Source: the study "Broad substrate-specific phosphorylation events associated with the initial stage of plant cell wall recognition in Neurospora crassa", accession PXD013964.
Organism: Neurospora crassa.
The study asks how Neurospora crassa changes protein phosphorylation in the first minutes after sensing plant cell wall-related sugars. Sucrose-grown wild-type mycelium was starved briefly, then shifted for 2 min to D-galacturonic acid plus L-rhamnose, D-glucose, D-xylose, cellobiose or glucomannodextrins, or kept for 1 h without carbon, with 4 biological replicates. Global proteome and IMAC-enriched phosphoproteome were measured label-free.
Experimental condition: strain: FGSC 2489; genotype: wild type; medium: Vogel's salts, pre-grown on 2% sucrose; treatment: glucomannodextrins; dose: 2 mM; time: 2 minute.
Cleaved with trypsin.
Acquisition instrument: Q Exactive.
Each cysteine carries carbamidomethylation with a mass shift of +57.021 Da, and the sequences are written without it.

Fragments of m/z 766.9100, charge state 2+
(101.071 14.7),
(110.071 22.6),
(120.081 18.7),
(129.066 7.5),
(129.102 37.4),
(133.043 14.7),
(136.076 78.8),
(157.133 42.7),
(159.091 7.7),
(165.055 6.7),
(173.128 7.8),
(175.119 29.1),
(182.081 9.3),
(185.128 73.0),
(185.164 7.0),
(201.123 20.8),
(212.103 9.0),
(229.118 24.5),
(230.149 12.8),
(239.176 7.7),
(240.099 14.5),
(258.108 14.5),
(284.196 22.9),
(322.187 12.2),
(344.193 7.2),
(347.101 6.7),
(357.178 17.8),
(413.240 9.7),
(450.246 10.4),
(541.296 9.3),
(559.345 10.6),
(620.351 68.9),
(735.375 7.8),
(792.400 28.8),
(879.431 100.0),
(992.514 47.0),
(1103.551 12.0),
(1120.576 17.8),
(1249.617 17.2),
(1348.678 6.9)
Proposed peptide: ALVEQISGDGLQFR [99%]
Theoretical neutral mass: 1531.7995 Da
Matched intensity: 73%
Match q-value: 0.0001
Source protein: ABC transporter CDR4 (NCU05591, Q7S6X2)
Precursor neutral mass: 1531.805 Da
Order not shown by the fragments: A1-L2, G10-L11
Matched peaks: 175.119 is y1, 322.187 is y2, 450.246 is y3, 620.351 is y5, 735.375 is y6, 792.400 is y7, 879.431 is y8, 992.514 is y9, 1120.576 is y10, 1249.617 is y11, 1348.678 is y12, 185.128 is b2, 284.196 is b3, 413.240 is b4, 541.296 is b5, 1103.551 is y10-NH3, 157.133 is a2, 173.128 is int(IS-CO), 201.123 is int(IS), 229.118 is int(VE), 240.099 is int(EQ-H2O), 258.108 is int(EQ), 357.178 is int(VEQ), 101.071 is imm. Q, 120.081 is imm. F